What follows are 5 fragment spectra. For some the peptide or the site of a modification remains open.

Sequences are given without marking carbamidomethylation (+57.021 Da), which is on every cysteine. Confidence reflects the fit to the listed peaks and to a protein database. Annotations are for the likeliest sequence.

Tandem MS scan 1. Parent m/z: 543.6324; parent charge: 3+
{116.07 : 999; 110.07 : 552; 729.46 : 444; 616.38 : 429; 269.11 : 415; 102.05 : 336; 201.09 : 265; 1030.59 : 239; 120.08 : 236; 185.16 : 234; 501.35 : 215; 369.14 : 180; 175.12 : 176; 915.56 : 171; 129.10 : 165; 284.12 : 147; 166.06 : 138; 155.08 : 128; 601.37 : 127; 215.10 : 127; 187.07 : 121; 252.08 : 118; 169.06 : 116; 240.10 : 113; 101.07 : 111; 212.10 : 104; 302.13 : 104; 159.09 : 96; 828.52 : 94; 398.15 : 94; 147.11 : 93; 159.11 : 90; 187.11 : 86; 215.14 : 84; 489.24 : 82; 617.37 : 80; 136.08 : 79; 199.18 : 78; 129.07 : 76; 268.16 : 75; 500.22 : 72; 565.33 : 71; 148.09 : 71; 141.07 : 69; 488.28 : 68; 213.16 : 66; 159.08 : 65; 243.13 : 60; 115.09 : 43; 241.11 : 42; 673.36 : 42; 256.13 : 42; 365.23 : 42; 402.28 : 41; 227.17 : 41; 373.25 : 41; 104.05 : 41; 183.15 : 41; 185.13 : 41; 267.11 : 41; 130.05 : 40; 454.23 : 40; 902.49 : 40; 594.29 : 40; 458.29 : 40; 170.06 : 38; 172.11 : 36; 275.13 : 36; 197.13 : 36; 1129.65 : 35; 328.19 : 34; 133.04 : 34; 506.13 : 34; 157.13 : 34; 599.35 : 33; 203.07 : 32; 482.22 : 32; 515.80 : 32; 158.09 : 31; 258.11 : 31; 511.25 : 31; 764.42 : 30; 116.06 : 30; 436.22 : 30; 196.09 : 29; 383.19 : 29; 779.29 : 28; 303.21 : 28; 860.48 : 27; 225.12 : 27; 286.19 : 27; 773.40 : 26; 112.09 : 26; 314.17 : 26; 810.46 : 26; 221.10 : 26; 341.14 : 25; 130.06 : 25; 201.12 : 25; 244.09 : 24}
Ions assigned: y1 = 147.11; y2 = 303.21; y3 = 402.28; y4 = 501.35; y5 = 616.38; y6 = 729.46; y6^2 = 365.23; y7 = 828.52; y8 = 915.56; y8^2 = 458.29; y9 = 1030.59; y9^2 = 515.80; y10 = 1129.65; y10^2 = 565.33; b2 = 187.07; b3 = 258.11; y1-H2O = 129.10; y2-NH3 = 286.19; y5-NH3 = 599.35; b2-H2O = 169.06; b3-H2O = 240.10; b4-H2O = 369.14; b5-H2O = 482.22; a1 = 102.05; a2 = 159.08; int(VDS-H2O) = 284.12; int(VDS) = 302.13; int(AEL) = 314.17; int(LVD) = 328.19; R-NH3 immonium = 112.09
Rank 1: EGAELVDSVLDVVRK [99%]
Modifications: none | Elemental formula: C70H121N19O25 | Mass error: -1.7 ppm

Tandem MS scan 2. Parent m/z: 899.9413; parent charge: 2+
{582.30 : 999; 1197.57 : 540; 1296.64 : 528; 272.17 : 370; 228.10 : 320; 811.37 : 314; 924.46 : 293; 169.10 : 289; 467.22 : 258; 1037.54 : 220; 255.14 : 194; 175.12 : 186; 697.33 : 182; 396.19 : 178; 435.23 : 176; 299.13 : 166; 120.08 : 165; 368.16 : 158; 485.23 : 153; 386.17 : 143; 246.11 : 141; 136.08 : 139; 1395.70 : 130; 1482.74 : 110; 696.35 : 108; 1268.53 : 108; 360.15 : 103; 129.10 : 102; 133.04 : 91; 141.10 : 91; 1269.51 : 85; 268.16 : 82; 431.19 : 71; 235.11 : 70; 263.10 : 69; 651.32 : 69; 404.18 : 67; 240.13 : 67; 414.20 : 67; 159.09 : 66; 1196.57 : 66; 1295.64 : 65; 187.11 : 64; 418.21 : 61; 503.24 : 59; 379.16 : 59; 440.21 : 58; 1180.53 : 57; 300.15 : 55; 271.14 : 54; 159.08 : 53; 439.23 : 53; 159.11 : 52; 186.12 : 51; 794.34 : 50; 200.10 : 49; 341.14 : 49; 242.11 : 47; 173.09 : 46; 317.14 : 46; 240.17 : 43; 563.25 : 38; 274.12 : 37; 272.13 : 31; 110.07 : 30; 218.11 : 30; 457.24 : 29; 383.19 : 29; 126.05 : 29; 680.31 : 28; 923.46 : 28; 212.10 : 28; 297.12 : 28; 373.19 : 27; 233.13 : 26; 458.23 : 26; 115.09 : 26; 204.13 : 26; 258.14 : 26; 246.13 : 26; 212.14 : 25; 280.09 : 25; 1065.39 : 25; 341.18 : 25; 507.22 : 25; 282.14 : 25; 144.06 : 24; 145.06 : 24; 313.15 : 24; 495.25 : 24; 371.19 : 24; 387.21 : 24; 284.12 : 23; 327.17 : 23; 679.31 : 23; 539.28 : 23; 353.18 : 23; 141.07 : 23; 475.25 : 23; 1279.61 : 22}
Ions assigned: y1 = 175.12; y2 = 272.17; y3 = 435.23; y4 = 582.30; y5 = 697.33; y6 = 811.37; y7 = 924.46; y8 = 1037.54; y9 = 1197.57; y10 = 1296.64; y11 = 1395.70; y12 = 1482.74; b2 = 145.06; b3 = 246.11; b4 = 317.14; b5 = 404.18; b6 = 503.24; y2-NH3 = 255.14; y3-NH3 = 418.21; y6-NH3 = 794.34; y9-NH3 = 1180.53; y10-NH3 = 1279.61; b3-H2O = 228.10; b4-H2O = 299.13; b5-H2O = 386.17; b6-H2O = 485.23; a3 = 218.11; a6 = 475.25; int(GT-H2O) = 141.07; int(GT) = 159.08; int(SV-CO) = 159.11; int(SV-H2O) = 169.10; int(TA) = 173.09; int(SV) = 187.11; int(N[+0.9840]F-CO) = 235.11; int(ASV-H2O) = 240.13; int(ASV) = 258.14; int(N[+0.9840]F) = 263.10; int(CL) = 274.12; int(VCL) = 373.19; int(CLL) = 387.21; F immonium = 120.08; C(cam) immonium = 133.04; Y immonium = 136.08
Rank 1: SGTASVVCLLNN[+0.9840]FYPR [75%]; or SGTASVVCLLN[+0.9840]NFYPR [20%]
The peaks do not settle the modification site.

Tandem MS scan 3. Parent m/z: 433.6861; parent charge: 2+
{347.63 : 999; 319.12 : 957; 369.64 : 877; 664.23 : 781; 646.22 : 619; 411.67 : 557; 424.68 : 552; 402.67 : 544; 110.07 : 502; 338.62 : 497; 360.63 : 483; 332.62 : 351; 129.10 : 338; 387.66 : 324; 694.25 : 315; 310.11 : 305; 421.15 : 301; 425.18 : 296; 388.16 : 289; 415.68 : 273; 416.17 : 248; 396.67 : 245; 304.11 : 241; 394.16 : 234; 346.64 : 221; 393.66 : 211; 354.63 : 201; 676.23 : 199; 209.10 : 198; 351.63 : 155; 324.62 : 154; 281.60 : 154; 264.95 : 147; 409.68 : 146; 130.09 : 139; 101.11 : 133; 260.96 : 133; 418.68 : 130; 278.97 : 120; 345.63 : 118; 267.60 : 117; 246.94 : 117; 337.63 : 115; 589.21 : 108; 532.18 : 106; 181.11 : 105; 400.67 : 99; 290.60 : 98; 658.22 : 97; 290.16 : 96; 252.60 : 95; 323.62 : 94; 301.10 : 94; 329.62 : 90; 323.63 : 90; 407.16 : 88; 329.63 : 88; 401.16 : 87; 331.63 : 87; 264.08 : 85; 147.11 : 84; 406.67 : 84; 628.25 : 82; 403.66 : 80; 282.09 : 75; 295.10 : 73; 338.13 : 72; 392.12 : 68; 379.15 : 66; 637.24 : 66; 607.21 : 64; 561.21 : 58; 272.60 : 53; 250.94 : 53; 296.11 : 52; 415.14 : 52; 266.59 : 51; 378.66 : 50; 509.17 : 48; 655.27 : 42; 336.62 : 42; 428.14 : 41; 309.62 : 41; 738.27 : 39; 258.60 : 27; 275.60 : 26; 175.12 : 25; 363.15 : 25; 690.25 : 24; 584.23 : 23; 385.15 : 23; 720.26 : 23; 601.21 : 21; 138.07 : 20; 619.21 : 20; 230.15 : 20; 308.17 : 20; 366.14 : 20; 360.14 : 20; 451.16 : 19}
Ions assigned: none
Rank 1: no peptide assigned

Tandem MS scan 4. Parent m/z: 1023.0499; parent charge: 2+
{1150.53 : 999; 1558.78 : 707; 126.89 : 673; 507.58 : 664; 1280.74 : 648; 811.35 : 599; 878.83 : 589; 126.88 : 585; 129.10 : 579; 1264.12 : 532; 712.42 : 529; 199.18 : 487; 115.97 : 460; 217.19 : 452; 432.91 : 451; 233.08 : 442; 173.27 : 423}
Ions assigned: y13 = 1558.78
Rank 1: KGIWLEAGKALDYYM[+15.9949]LR isolated at M+2 [50%]

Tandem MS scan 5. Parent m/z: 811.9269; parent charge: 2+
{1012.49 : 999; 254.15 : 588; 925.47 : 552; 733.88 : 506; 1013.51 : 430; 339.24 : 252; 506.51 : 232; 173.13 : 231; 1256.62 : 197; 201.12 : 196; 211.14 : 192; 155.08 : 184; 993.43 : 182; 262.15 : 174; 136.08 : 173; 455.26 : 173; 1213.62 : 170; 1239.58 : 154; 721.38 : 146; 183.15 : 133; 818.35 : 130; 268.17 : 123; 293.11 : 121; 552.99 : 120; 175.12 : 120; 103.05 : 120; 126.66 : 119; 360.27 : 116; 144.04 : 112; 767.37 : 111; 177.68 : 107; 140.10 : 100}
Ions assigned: y1 = 175.12; y2 = 262.15; y7 = 721.38; y9 = 925.47; y10 = 1012.49; b2 = 211.14; b3 = 268.17; a2 = 183.15; int(PGV) = 254.15
Rank 1: LPGVSRSGFSSVSVSR isolated at M+1 [80%]

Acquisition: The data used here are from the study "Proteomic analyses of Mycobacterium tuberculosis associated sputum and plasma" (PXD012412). The study's record names Mycobacterium tuberculosis and Homo sapiens. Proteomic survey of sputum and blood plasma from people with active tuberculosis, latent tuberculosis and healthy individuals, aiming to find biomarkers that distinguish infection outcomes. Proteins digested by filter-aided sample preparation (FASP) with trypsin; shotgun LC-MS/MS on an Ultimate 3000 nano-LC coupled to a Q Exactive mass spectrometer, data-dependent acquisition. Digestion of the proteins employed trypsin. Fragment spectra were generated by HCD and measured on Q Exactive.